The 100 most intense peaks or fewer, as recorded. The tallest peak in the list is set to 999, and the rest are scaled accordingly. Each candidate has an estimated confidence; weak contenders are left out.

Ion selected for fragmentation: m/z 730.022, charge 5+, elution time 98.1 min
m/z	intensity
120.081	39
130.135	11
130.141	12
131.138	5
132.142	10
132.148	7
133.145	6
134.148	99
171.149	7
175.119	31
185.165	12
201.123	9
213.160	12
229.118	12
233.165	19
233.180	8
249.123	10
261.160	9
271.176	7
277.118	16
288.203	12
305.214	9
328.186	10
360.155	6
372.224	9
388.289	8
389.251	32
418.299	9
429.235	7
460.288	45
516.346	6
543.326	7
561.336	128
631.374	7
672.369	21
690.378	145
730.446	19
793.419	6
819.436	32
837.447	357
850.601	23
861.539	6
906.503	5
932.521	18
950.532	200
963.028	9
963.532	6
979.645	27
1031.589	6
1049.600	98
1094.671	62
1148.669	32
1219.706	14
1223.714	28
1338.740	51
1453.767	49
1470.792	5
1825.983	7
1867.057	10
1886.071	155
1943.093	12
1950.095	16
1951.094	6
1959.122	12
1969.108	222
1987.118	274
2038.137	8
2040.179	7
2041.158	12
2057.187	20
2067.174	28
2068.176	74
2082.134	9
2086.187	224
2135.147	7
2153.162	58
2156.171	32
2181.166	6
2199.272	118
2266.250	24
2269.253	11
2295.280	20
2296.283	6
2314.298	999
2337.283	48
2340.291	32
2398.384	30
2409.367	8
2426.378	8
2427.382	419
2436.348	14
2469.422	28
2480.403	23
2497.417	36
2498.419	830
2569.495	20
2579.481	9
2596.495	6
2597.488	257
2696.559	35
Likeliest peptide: [TMTpro]-IK[TMTpro]EDEDDK[TMTpro]TVLDLAVVLFETATLR
Reliability: firm
Formula: C145[13C]21H276N32[15N]6O51 | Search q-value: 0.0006 | Neutral mass: 3645.074 Da
Fragment assignments:
| m/z | ion |
|---|---|
| 120.08 | imm F |
| 130.14 | tag reporter |
| 130.14 | tag reporter |
| 131.14 | tag reporter |
| 132.14 | tag reporter |
| 132.15 | tag reporter |
| 133.15 | tag reporter |
| 134.15 | tag reporter |
| 175.12 | y1 |
| 185.17 | int VL-28 |
| 201.12 | int TV |
| 213.16 | int VL |
| 229.12 | int LD |
| 233.17 | int LF-28 |
| 249.12 | int FE-28 |
| 261.16 | int LF |
| 271.18 | y2-17 |
| 277.12 | int FE |
| 288.20 | y2 |
| 305.21 | tag ion |
| 328.19 | int VLD |
| 372.22 | y3-17 |
| 389.25 | y3 |
| 418.30 | b1 |
| 429.24 | int TVLD |
| 460.29 | y4 |
| 543.33 | y5-18 |
| 561.34 | y5 |
| 672.37 | y6-18 |
| 690.38 | y6 |
| 819.44 | y7-18 |
| 837.45 | y7 |
| 850.60 | b2 |
| 932.52 | y8-18 |
| 950.53 | y8 |
| 979.65 | b3 |
| 1031.59 | y9-18 |
| 1049.60 | y9 |
| 1094.67 | b4 |
| 1148.67 | y10 |
| 1219.71 | y11 |
| 1223.71 | b5 |
| 1338.74 | b6 |
| 1453.77 | b7 |
| 1886.07 | b8 |
| 1959.12 | a9 |
| 1969.11 | b9-18 |
| 1987.12 | b9 |
| 2068.18 | b10-18 |
| 2086.19 | b10 |
| 2199.27 | b11 |
| 2314.30 | b12 |
| 2409.37 | b13-18 |
| 2427.38 | b13 |
| 2480.40 | b14-18 |
| 2498.42 | b14 |
| 2569.50 | a15 |
| 2579.48 | b15-18 |
| 2597.49 | b15 |
| 2696.56 | b16 |

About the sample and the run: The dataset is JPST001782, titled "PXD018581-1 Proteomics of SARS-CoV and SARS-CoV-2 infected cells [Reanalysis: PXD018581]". H1299 cells infected with SARS-CoV or SARS-CoV-2 or uninfected; TMT-labelled proteome and phosphopeptide-enriched samples analysed on a Q Exactive HF-X; reanalysed with MaxQuant. The sample: organism: Homo sapiens; strain: H1299; material: cells. Proteolysis: trypsin. Acquisition was done on Q Exactive HF-X.